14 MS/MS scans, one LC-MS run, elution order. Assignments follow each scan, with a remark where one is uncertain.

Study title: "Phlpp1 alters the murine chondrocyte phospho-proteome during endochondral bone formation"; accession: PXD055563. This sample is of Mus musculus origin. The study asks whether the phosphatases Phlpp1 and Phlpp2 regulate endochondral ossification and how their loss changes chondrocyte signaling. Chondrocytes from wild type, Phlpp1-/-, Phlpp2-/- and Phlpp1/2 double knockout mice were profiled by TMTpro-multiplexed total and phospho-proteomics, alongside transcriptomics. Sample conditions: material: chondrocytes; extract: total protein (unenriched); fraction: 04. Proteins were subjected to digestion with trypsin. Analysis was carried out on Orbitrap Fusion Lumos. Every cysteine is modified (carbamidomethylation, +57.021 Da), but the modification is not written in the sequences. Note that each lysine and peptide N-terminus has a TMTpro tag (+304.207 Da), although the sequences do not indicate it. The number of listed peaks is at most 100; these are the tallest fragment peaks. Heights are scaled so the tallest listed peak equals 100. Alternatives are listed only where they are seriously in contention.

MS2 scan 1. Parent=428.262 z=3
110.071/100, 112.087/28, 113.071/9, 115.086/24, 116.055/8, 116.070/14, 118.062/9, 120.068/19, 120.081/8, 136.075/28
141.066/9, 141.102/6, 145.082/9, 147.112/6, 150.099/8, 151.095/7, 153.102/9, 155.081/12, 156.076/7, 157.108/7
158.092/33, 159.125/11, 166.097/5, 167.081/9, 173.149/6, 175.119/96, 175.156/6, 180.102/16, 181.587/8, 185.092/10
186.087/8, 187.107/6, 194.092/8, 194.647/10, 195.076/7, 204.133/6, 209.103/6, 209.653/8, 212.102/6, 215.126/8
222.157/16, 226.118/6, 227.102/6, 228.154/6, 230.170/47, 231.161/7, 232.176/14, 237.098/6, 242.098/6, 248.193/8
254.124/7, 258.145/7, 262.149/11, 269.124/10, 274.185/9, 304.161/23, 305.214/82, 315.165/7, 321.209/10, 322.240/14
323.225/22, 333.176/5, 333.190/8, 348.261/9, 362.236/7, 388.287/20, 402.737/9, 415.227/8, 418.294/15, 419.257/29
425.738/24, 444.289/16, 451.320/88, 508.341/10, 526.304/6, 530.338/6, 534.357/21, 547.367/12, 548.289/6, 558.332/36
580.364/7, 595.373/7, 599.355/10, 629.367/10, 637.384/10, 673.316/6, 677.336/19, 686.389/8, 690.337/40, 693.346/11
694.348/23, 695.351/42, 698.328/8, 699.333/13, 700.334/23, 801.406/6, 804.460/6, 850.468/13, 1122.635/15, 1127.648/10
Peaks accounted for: nothing assigned
Proposed peptide: no peptide assigned

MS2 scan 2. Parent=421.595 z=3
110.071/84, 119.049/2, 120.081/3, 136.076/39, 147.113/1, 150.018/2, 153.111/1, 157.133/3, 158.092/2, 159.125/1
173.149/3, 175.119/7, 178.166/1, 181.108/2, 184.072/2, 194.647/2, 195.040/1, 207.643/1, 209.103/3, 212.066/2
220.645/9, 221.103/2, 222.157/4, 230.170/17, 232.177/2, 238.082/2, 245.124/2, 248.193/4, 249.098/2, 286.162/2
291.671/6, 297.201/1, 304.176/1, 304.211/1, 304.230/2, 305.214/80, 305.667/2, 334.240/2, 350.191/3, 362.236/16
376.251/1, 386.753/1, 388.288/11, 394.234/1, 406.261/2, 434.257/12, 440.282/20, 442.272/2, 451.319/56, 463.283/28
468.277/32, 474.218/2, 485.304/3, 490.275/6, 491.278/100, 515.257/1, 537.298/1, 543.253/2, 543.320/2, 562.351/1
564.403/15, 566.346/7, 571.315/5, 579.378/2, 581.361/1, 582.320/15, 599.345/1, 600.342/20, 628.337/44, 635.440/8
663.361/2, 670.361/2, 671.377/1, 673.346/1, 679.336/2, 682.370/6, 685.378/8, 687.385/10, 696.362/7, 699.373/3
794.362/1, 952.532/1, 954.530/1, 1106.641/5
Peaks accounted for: nothing assigned
Proposed peptide: no peptide assigned

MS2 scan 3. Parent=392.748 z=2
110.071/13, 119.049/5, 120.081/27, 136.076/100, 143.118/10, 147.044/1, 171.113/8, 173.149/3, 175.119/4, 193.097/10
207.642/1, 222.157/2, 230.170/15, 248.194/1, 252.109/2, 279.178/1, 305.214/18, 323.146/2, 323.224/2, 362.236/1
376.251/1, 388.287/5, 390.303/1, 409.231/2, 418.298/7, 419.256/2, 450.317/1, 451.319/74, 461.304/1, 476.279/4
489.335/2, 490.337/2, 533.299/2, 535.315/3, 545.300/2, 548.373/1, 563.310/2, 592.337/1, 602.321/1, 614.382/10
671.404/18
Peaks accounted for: nothing assigned
Proposed peptide: no peptide assigned

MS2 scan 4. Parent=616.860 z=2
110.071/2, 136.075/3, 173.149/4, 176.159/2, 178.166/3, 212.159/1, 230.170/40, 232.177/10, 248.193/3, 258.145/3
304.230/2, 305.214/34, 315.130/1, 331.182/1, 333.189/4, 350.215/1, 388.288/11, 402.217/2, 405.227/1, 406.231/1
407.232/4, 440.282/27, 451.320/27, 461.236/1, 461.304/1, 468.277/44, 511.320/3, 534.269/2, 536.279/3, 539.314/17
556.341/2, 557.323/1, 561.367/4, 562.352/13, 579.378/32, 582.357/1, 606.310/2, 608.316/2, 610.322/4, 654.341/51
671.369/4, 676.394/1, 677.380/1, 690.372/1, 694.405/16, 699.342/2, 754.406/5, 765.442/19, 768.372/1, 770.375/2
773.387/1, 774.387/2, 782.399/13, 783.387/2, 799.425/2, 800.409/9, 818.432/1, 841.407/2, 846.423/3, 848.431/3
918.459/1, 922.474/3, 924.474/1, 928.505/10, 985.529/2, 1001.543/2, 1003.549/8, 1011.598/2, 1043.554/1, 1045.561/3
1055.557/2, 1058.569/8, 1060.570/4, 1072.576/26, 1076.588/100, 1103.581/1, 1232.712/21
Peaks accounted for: nothing assigned
Proposed peptide: no reliable match

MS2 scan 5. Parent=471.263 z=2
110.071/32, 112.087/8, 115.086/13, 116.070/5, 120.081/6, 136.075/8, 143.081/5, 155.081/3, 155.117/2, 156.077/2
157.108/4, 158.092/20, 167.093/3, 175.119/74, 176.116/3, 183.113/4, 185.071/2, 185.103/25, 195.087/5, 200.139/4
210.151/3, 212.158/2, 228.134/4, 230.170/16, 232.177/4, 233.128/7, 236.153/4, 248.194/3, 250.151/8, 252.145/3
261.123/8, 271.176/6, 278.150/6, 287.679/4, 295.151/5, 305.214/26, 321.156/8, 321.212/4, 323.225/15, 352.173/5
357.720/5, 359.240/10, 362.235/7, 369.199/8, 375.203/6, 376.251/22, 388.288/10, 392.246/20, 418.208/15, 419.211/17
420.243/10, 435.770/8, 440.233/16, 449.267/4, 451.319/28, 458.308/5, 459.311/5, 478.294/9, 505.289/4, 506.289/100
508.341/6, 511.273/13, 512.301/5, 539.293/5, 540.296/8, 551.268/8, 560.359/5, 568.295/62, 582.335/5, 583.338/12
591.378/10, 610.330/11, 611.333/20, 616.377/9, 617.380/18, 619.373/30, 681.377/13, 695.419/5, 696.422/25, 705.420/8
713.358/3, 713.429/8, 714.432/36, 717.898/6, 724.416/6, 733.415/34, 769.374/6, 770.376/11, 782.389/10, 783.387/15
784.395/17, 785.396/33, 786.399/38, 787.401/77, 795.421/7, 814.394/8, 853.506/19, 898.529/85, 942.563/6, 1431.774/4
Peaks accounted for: nothing assigned
Proposed peptide: no confident match

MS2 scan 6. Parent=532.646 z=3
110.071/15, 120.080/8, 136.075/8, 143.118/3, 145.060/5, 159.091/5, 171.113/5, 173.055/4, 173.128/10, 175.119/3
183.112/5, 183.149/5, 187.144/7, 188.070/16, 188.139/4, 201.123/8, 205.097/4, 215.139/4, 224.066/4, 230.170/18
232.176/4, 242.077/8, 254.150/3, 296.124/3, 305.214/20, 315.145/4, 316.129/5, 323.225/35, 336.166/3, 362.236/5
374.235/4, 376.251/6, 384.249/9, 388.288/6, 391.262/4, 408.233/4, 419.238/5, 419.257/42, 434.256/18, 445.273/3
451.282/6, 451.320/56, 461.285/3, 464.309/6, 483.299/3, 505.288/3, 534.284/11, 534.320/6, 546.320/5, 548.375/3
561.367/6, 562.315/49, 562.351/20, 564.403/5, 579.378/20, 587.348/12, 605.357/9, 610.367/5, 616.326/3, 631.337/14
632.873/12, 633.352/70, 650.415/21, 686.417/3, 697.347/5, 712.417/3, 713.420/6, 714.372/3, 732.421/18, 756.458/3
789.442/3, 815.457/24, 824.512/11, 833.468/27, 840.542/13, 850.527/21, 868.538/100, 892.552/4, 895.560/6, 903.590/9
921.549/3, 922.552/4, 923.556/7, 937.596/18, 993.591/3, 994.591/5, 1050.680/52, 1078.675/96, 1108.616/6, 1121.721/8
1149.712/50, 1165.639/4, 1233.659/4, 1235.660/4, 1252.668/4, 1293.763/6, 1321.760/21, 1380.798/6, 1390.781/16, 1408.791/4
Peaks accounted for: 451.320: y(1) +K; 579.378: y(2) +Q; 650.415: y(3) +A; 546.320: y(7)^2; 434.256: b(1) +E; 633.352: b(3) +AQ; 561.367: y(2)-H2O; 562.351: y(2)-NH3; 616.326: b(3)-NH3; 605.357: a(3); 305.214: cleaved tag
Proposed peptide: EAQAELAQK (prob. 95%)
Elemental formula: C57[13C]14H120N14[15N]4O22; Cleavages seen: 6 of 8; Order not shown by the fragments: A4-L6

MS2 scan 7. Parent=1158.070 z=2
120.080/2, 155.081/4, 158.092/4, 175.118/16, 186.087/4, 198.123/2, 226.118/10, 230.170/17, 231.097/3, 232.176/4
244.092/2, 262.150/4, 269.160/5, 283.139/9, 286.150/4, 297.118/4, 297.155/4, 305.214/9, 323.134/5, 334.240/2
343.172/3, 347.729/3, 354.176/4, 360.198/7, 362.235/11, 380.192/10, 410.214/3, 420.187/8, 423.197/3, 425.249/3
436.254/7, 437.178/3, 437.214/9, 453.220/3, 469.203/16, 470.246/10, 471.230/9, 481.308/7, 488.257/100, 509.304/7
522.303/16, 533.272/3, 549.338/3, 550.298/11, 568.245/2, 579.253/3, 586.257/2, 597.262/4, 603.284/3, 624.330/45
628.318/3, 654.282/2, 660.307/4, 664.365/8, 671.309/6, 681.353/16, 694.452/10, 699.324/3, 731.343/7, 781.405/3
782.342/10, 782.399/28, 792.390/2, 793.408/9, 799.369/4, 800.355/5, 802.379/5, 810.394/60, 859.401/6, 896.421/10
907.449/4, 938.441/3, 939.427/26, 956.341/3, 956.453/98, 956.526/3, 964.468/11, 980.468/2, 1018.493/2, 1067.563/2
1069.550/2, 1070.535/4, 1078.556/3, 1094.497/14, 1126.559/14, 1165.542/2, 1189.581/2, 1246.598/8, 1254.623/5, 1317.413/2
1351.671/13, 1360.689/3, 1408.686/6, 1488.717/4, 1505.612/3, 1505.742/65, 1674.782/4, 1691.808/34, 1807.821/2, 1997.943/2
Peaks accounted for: 175.118: y(1) +R; 360.198: y(3) +GQ; 488.257: y(4) +Q; 603.284: y(5) +D; 660.307: y(6) +G; 731.343: y(7) +A; 802.379: y(8) +A; 859.401: y(9) +G; 956.453: y(10) +P; 1126.559: y(12) +GI; 1254.623: y(13) +Q; 1351.671: y(14) +P; 1408.686: y(15) +G; 1505.742: y(16) +P; 1691.808: y(18) +GE; 362.235: b(1) +G; 509.304: b(2) +F; 624.330: b(3) +D; 681.353: b(4) +G; 810.394: b(5) +E; 907.449: b(6) +P; 964.468: b(7) +G; 1189.581: b(9) +PQ; 1246.598: b(10) +G; 158.092: y(1)-NH3; 286.150: y(2)-NH3; 343.172: y(3)-NH3; 470.246: y(4)-H2O; 471.230: y(4)-NH3; 586.257: y(5)-NH3; 938.441: y(10)-H2O; 939.427: y(10)-NH3; 1488.717: y(16)-NH3; 1674.782: y(18)-NH3; 792.390: b(5)-H2O; 334.240: a(1); 481.308: a(2); 782.399: a(5); 155.081: internal-PG; 186.087: internal-QG; 198.123: internal-PQ-CO; 226.118: internal-PQ; 244.092: internal-DQ; 283.139: internal-GPQ; 297.155: internal-PGAA; 354.176: internal-PGAAG; 380.192: internal-PGPQ; 437.214: internal-PGPQG; 469.203: internal-PGAAGD; 550.298: internal-PGPQGI; 120.080: Imm-F; 305.214: cleaved tag
Proposed peptide: GFDGEPGPQGIPGAAGDQGQR (prob. 99%)
Elemental formula: C92[13C]7H152N28[15N]2O34; Cleavages seen: 19 of 20; Order not shown by the fragments: G19-Q20

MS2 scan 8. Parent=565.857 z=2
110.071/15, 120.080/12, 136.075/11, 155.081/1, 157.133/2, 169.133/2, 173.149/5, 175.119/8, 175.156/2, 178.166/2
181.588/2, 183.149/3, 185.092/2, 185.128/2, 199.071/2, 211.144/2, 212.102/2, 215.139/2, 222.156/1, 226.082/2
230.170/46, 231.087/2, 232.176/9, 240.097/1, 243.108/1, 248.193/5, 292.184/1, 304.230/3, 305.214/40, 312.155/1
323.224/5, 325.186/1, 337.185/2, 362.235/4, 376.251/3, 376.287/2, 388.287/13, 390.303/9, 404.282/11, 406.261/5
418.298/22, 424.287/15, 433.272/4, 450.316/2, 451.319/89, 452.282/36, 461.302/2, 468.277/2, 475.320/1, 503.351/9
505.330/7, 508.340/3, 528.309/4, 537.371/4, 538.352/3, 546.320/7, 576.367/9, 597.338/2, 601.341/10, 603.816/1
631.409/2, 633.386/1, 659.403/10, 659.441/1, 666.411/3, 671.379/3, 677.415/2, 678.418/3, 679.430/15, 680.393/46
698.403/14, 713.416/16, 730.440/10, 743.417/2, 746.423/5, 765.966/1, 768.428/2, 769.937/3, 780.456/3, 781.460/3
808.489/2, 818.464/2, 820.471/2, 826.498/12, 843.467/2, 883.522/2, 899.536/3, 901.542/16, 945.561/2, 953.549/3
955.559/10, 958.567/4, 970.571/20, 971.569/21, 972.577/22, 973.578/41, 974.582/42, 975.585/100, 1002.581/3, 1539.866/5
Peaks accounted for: nothing assigned
Proposed peptide: none found

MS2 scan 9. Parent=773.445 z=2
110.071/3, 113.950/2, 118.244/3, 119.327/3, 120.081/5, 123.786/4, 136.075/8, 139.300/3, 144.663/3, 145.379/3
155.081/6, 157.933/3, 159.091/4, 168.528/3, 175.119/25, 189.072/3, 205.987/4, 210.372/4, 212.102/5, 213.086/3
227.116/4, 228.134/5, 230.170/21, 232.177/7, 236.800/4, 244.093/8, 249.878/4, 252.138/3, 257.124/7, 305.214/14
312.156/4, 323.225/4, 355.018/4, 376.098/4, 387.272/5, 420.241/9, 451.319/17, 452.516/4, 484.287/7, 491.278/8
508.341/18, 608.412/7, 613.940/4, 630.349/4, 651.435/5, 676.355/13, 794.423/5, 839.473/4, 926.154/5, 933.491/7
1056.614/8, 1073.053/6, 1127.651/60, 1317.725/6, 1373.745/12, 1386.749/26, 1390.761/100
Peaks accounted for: nothing assigned
Proposed peptide: no confident match

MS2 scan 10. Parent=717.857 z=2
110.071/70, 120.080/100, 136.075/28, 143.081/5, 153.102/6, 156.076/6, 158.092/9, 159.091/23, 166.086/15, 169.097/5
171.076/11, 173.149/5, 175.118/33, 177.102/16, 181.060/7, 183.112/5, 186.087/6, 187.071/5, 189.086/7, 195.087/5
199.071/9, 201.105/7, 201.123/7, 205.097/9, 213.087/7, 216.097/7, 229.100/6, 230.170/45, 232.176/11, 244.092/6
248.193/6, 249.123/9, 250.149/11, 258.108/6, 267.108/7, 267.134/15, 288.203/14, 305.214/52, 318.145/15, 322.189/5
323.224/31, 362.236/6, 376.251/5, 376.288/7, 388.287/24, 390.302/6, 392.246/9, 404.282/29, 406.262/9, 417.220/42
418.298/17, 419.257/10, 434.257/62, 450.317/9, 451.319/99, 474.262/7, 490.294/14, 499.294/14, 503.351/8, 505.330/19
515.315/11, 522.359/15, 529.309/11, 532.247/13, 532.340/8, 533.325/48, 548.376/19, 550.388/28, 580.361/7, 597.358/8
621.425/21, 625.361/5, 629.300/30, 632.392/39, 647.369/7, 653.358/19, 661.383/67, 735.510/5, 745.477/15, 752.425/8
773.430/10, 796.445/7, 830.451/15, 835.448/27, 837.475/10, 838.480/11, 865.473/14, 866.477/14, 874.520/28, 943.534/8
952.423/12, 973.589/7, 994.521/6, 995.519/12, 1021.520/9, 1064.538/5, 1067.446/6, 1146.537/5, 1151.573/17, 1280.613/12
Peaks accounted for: nothing assigned
Proposed peptide: unassigned

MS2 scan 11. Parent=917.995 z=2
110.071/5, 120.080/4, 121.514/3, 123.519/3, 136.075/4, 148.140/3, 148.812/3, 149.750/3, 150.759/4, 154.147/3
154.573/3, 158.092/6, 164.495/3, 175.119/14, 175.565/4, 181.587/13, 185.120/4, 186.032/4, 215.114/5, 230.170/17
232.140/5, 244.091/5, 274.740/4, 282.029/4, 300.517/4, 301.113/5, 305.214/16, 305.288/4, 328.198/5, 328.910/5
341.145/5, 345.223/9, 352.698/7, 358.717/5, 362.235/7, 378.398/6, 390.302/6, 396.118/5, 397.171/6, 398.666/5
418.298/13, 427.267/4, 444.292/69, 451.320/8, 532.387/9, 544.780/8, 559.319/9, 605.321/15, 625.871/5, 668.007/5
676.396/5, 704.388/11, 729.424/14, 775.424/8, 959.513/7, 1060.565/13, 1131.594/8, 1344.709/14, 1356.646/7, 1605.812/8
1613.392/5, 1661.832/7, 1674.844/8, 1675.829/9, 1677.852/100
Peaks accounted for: 175.119: y(1) +R; 232.140: y(2) +G; 345.223: y(3) +L; 444.292: y(4) +V; 559.319: y(5) +D; 729.424: y(7) +VA; 959.513: y(9) +TE; 1060.565: y(10) +T; 1131.594: y(11) +A; 1344.709: y(13) +NV; 362.235: b(1) +G; 605.321: b(3) +EN; 704.388: b(4) +V; 775.424: b(5) +A; 158.092: y(1)-NH3; 215.114: y(2)-NH3; 328.198: y(3)-NH3; 427.267: y(4)-NH3; 676.396: a(4); 305.214: cleaved tag
Proposed peptide: GENVATTEVADVLGR (prob. 99%)
Elemental formula: C71[13C]7H132N20[15N]2O28; Cleavages seen: 12 of 14; Order not shown by the fragments: T7-E8, V9-A10

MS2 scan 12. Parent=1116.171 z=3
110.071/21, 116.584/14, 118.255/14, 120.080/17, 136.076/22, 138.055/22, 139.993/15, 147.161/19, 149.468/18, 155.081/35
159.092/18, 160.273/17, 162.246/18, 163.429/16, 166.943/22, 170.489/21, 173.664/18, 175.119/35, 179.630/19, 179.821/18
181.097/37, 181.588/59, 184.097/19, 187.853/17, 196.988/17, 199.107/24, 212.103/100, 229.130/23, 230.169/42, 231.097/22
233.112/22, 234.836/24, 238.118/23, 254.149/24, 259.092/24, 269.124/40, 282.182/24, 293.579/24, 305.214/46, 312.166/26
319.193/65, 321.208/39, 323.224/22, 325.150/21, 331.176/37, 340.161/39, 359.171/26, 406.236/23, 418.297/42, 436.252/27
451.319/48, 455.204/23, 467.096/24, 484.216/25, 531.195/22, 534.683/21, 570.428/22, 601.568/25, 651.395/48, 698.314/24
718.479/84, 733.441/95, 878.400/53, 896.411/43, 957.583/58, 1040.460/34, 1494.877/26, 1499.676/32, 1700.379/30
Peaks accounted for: nothing assigned
Proposed peptide: unknown

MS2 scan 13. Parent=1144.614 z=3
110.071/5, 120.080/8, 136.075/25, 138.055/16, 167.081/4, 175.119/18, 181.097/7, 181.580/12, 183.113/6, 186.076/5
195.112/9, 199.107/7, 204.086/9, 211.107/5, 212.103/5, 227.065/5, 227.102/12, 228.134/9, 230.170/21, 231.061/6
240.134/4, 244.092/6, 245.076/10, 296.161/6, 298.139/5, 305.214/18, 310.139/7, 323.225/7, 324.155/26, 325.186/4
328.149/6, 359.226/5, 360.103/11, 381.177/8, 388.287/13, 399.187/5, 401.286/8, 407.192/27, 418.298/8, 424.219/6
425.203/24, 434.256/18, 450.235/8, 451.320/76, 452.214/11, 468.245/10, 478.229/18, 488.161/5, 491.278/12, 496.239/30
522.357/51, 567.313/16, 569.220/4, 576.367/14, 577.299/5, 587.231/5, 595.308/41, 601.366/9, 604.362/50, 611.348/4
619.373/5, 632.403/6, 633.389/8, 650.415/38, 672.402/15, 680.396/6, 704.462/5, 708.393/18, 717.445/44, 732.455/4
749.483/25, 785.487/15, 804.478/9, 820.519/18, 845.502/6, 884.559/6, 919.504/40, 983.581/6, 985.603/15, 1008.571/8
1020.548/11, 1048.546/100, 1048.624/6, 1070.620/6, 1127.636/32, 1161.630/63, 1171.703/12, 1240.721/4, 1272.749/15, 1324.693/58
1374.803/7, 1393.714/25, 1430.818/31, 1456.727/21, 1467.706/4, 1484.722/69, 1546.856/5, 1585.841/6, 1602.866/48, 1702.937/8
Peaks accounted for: nothing assigned
Proposed peptide: none found

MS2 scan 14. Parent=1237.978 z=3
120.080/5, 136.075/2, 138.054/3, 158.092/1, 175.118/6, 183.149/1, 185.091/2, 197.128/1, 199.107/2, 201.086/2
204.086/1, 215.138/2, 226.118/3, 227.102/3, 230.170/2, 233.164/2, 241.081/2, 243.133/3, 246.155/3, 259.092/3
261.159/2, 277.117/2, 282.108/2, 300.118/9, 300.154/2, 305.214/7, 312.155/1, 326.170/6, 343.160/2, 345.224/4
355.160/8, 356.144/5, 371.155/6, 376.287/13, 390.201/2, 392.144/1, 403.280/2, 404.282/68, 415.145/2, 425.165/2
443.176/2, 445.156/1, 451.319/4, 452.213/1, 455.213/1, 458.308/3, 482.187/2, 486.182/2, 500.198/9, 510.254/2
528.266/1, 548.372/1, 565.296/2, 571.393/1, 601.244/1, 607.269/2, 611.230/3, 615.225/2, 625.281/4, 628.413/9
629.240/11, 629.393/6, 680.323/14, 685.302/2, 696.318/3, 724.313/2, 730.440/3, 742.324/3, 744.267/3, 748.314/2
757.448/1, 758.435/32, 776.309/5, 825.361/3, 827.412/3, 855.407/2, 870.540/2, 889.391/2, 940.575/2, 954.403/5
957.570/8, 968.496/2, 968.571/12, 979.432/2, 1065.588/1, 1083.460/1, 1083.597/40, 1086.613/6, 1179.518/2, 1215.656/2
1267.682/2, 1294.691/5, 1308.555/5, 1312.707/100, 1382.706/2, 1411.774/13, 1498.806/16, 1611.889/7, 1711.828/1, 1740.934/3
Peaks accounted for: 175.118: y(1) +R; 246.155: y(2) +A; 345.224: y(3) +V; 458.308: y(4) +I; 571.393: y(5) +L; 628.413: y(6) +G; 757.448: y(7) +E; 870.540: y(8) +L; 957.570: y(9) +S; 1086.613: y(10) +E; 1215.656: y(11) +E; 1312.707: y(12) +P; 1411.774: y(13) +V; 1498.806: y(14) +S; 1611.889: y(15) +L; 1740.934: y(16) +E; 404.282: b(1) +V; 629.393: b(3) +PQ; 758.435: b(4) +E; 968.571: b(6) +PL; 1083.597: b(7) +D; 1267.682: b(9) +PS; 1382.706: b(10) +D; 1711.828: b(13) +AEE; 158.092: y(1)-NH3; 1294.691: y(12)-H2O; 376.287: a(1); 730.440: a(4); 940.575: a(6); 185.091: internal-PS; 197.128: internal-VP; 199.107: internal-EP-CO; 201.086: internal-AE; 215.138: internal-LE-CO; 226.118: internal-PQ; 227.102: internal-EP; 233.164: internal-FL-CO; 241.081: internal-EE-H2O; 243.133: internal-LE; 259.092: internal-EE; 261.159: internal-FL; 277.117: internal-EF; 282.108: internal-DPS-H2O; 300.118: internal-DPS; 300.154: internal-LEG; 326.170: internal-PLD; 355.160: internal-PQE; 356.144: internal-PEE; 371.155: internal-PSDA; 390.201: internal-EFL; 415.145: internal-DPSD; 443.176: internal-PEES; 445.156: internal-DAEE; 452.213: internal-PQEP; 455.213: internal-EPLD; 500.198: internal-PSDAE; 510.254: internal-PLDPS; 565.296: internal-PQEPL; 625.281: internal-PLDPSD; 629.240: internal-PSDAEE; 680.323: internal-PQEPLD; 685.302: internal-PEESLE; 120.080: Imm-F; 305.214: cleaved tag
Proposed peptide: VPQEPLDPSDAEEFLELSVPEESLEGLIVAR (prob. 99%)
Elemental formula: C159[13C]7H264N36[15N]2O57; Cleavages seen: 24 of 30; Order not shown by the fragments: P2-Q3, P5-L6, P8-S9, A11-E13, F14-L15